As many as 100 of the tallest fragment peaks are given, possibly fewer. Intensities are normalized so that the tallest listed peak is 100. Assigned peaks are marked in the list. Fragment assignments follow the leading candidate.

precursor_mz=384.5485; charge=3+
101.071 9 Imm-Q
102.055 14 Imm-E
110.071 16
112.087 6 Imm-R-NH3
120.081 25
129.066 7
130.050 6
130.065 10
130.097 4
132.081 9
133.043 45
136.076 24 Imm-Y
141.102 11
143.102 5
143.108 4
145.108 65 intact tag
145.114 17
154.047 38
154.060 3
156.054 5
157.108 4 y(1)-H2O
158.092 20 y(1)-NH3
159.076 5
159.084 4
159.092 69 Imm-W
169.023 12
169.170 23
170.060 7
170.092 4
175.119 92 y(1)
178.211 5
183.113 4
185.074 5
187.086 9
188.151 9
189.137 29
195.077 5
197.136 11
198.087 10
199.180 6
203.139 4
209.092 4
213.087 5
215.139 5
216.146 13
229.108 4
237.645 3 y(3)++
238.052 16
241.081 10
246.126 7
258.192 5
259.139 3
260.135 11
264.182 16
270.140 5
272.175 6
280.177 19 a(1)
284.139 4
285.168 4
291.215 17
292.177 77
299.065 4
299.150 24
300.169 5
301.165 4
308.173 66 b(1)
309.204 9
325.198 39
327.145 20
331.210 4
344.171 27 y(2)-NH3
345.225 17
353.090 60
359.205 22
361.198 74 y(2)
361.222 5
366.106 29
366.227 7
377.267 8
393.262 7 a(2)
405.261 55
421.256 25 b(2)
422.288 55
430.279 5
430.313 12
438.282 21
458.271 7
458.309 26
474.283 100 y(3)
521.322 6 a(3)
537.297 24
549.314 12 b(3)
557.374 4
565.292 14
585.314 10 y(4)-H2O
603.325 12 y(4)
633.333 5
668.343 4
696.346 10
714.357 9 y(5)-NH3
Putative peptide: (itraq4)-YIQELWR (confident, 99%)
Mods: an iTRAQ 4-plex tag on the N-terminus
Chemical formula: C52[13C]3H82N13[15N]O13
Monoisotopic mass: 1150.6257 Da
Matched intensity: 39%
Bond coverage: 6 of 6
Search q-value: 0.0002
Taxon: Mus musculus
Measured neutral mass: 1150.624 Da
Residues whose order the peaks leave open: none

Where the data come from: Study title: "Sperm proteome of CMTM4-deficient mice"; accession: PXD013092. The sample derives from Mus musculus. Conditions of this sample: material: sperm; itraq mix: Cmtm4 knockout and wild type. Enzymatic digestion was performed using trypsin. Acquired on Q Exactive.